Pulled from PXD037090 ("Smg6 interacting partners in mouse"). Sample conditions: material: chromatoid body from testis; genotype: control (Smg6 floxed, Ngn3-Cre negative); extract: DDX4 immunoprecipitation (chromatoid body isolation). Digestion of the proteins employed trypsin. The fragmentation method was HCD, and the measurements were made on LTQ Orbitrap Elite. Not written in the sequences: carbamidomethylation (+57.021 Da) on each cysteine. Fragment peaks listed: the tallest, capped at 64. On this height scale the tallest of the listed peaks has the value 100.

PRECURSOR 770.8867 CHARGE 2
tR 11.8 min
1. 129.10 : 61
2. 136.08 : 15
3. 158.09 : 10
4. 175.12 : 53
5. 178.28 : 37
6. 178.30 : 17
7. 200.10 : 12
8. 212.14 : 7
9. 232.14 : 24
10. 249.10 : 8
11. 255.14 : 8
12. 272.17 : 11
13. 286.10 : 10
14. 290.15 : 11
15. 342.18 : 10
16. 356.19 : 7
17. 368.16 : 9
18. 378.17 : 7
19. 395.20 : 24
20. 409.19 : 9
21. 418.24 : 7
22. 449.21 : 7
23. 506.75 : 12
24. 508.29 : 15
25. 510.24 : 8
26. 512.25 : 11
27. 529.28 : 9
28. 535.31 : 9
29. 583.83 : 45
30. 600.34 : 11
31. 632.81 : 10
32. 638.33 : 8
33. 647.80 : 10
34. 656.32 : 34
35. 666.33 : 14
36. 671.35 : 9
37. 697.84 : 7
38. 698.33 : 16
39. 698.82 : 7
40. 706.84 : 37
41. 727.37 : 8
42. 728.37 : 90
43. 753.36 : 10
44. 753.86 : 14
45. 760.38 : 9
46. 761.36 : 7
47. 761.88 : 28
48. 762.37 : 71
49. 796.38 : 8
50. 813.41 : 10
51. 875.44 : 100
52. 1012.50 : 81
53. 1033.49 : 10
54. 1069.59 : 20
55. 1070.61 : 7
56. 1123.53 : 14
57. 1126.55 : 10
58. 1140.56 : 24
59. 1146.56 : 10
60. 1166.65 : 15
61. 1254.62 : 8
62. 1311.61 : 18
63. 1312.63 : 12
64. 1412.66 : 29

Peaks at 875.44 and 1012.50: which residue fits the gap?
That is a gap of 137.06, so it matches histidine (H) (residue mass 137.06).

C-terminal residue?
R, that is, arginine.

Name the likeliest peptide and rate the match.
KTGNQHFGYLYGR, confident

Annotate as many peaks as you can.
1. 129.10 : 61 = none
2. 136.08 : 15 = imm. Y
3. 158.09 : 10 = y1-NH3
4. 175.12 : 53 = y1
5. 178.28 : 37 = none
6. 178.30 : 17 = none
7. 200.10 : 12 = none
8. 212.14 : 7 = b2-H2O
9. 232.14 : 24 = y2
10. 249.10 : 8 = none
11. 255.14 : 8 = none
12. 272.17 : 11 = none
13. 286.10 : 10 = none
14. 290.15 : 11 = none
15. 342.18 : 10 = none
16. 356.19 : 7 = none
17. 368.16 : 9 = internal-FGY
18. 378.17 : 7 = y3-NH3
19. 395.20 : 24 = y3
20. 409.19 : 9 = none
21. 418.24 : 7 = none
22. 449.21 : 7 = none
23. 506.75 : 12 = y8^2
24. 508.29 : 15 = y4
25. 510.24 : 8 = none
26. 512.25 : 11 = b5-NH3
27. 529.28 : 9 = b5
28. 535.31 : 9 = none
29. 583.83 : 45 = none
30. 600.34 : 11 = none
31. 632.81 : 10 = none
32. 638.33 : 8 = a6
33. 647.80 : 10 = y11-NH3^2
34. 656.32 : 34 = y11^2
35. 666.33 : 14 = b6
36. 671.35 : 9 = y5
37. 697.84 : 7 = y12-H2O^2
38. 698.33 : 16 = y12-NH3^2
39. 698.82 : 7 = none
40. 706.84 : 37 = y12^2
41. 727.37 : 8 = none
42. 728.37 : 90 = y6
43. 753.36 : 10 = none
44. 753.86 : 14 = none
45. 760.38 : 9 = none
46. 761.36 : 7 = none
47. 761.88 : 28 = parent-H2O^2
48. 762.37 : 71 = parent-NH3^2
49. 796.38 : 8 = b7-NH3
50. 813.41 : 10 = b7
51. 875.44 : 100 = y7
52. 1012.50 : 81 = y8
53. 1033.49 : 10 = b9
54. 1069.59 : 20 = none
55. 1070.61 : 7 = none
56. 1123.53 : 14 = y9-NH3
57. 1126.55 : 10 = none
58. 1140.56 : 24 = y9
59. 1146.56 : 10 = b10
60. 1166.65 : 15 = none
61. 1254.62 : 8 = none
62. 1311.61 : 18 = y11
63. 1312.63 : 12 = none
64. 1412.66 : 29 = y12

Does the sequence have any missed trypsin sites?
Missed after K1; count 1.